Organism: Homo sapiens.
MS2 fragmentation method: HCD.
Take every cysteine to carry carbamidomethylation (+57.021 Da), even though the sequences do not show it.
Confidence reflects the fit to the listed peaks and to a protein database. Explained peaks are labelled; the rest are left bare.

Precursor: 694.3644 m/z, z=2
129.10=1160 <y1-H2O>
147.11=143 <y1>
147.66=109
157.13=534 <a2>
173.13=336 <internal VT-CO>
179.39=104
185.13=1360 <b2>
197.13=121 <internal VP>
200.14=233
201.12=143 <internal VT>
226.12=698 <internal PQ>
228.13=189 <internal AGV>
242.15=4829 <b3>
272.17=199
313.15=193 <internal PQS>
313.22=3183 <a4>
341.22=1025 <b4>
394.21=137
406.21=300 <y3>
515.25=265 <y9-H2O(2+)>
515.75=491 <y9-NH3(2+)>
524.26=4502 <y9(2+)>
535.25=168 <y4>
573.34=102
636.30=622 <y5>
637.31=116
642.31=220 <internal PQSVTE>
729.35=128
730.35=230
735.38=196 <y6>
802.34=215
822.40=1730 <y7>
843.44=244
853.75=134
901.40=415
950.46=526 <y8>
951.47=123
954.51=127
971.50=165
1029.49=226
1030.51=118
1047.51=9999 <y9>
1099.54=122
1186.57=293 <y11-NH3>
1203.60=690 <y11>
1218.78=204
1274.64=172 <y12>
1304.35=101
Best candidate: IAGVPQSVTECVK, very strong
Modified residues: only the fixed ones
Calculated monoisotopic mass: 1386.7177 Da
Error: -2.5 ppm
Explained intensity: 91%
Bond coverage: 11 of 12
Source protein: Poly(rC)-binding protein 1 (PCBP1, Q15365)
Order not shown by the fragments: C11-V12